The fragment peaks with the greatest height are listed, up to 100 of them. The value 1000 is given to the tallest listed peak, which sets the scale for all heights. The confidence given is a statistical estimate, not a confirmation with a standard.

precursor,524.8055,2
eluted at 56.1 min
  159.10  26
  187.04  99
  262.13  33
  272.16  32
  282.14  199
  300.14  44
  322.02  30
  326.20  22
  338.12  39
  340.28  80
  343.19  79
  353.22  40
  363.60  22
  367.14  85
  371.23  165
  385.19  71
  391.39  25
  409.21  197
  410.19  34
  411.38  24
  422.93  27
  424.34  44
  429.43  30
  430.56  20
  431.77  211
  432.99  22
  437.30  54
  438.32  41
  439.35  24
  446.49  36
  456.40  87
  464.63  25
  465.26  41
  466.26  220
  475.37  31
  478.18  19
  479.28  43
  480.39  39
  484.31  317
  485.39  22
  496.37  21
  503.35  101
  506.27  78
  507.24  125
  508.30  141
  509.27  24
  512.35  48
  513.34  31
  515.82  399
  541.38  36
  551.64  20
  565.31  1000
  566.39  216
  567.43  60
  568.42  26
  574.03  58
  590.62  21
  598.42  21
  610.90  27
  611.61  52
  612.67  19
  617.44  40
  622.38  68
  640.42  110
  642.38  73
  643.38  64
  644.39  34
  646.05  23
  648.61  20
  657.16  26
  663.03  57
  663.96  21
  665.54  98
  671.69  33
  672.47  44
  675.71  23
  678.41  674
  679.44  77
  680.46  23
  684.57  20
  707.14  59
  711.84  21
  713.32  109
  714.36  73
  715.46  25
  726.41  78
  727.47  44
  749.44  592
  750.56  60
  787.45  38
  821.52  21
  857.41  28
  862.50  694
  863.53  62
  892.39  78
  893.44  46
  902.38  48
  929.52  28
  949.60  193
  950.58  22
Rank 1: VSLALGVFDK (secure)
Modifications: none
Chemical formula: C49H81N11O14
Theoretical neutral mass: 1047.5964 Da
Share of listed intensity explained: 67%
Backbone bonds with an ion: 8 of 9
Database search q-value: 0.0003
Neutral mass: 1047.596 Da
Annotation:
mz,ion
159.10,a2
187.04,b2
262.13,y2
272.16,a3
282.14,b3-H2O
300.14,b3
353.22,b4-H2O
371.23,b4
409.21,y3
410.19,y3 M+1
431.77,y8++
466.26,b5-H2O or y9-H2O++
484.31,b5
485.39,b5 M+1
508.30,y4
509.27,y4 M+1
515.82,prec-H2O++
541.38,b6
565.31,y5
566.39,y5 M+1
622.38,b7-H2O
640.42,b7
678.41,y6
679.44,y6 M+1
749.44,y7
750.56,y7 M+1
787.45,b8
862.50,y8
863.53,y8 M+1
949.60,y9
950.58,y9 M+1

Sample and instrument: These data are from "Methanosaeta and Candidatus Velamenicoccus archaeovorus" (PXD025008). Differential ultracentrifugation (10 000 S and 100 S), protein extraction, SDS-PAGE with 10 slices per lane, in-gel trypsin digestion, C18 ZipTip cleanup, Easy-nLC II nano-HPLC with LTQ Orbitrap Velos MS/MS. Sample details: run type: fraction series; organism: Methanosaeta and Candidatus Velamenicoccus archaeovorus (enrichment culture); material: cells; medium: methanogenic medium with limonene as carbon source; extract: 10 000 S pellet (10kS cells); fraction: gel slice 10. Enzyme: trypsin. The fragmentation method was CID, and the measurements were made on LTQ Orbitrap Velos. Low-resolution MS/MS; allow 0.5 m/z on fragment masses.